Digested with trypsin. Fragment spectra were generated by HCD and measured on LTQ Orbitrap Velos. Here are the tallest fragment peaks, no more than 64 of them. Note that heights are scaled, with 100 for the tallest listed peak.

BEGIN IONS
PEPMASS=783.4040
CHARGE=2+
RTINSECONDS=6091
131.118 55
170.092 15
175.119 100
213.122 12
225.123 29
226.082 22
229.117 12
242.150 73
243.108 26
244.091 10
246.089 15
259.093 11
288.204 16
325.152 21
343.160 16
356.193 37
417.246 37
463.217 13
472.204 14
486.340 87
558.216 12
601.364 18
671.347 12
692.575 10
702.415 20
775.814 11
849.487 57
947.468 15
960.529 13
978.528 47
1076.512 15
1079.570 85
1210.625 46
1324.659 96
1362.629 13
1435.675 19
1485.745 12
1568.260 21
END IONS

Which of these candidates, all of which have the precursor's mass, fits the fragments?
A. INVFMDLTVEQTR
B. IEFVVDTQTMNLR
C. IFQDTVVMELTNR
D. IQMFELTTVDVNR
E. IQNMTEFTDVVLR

The answer is E, IQNMTEFTDVVLR.

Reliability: near certain
Marked peaks:
175.119 → y1
225.123 → b2-NH3
242.150 → b2
243.108 → internal QN
246.089 → internal NM
288.204 → y2
356.193 → b3
463.217 → internal FTDV
486.340 → y4
601.364 → y5
702.415 → y6
849.487 → y7
978.528 → y8
1079.570 → y9
1210.625 → y10
1324.659 → y11